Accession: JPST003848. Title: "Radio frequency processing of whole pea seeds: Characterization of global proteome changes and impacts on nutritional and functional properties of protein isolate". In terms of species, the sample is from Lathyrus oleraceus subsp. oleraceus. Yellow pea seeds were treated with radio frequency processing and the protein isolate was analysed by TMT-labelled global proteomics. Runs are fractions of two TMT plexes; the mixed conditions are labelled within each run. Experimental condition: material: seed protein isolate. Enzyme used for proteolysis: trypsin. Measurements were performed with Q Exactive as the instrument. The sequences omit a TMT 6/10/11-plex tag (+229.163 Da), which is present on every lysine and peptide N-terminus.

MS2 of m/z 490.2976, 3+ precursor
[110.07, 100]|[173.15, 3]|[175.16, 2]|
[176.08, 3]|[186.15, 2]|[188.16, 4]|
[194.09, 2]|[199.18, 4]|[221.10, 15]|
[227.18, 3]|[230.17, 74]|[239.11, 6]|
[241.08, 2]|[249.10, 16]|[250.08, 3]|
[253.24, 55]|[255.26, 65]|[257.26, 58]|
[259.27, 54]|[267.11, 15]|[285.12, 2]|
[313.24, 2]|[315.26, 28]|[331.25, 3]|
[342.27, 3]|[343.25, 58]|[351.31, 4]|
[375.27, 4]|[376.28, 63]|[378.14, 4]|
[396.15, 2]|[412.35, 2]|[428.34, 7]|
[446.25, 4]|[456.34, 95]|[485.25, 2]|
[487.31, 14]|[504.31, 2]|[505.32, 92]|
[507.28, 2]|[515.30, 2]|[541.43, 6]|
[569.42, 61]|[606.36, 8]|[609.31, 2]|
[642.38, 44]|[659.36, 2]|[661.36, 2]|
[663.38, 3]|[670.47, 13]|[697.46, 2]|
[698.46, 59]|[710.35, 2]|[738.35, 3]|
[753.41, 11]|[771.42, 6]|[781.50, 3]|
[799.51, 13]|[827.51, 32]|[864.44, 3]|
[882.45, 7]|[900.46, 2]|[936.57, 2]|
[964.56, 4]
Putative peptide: ILLEEHEK (prob. 99%)
PTMs: only the fixed ones
Precursor mass error: +0.5 ppm
Share of listed intensity explained: 72%
Bond coverage: 7 of 7
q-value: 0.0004
Measured neutral mass: 1467.871 Da
Order taken from the database: none
Annotation:
immonium H	110.07
b2	456.34
y2	505.32
whole tag	230.17
y1	376.28
b3	569.42
b4	698.46
b1	343.25
y3	642.38
b5	827.51
a1	315.26
EH-H2O internal	249.10
EH internal	267.11
y2-H2O	487.31
a4	670.47
a5	799.51
y4-H2O	753.41
y5-H2O	882.45
a2	428.34
EH-CO internal	239.11
y4	771.42
a3	541.43
b6	964.56
LL-CO internal	199.18
EEH-H2O internal	378.14
LL internal	227.18
EEH internal	396.15
a6	936.57
y5	900.46
y6^2	507.28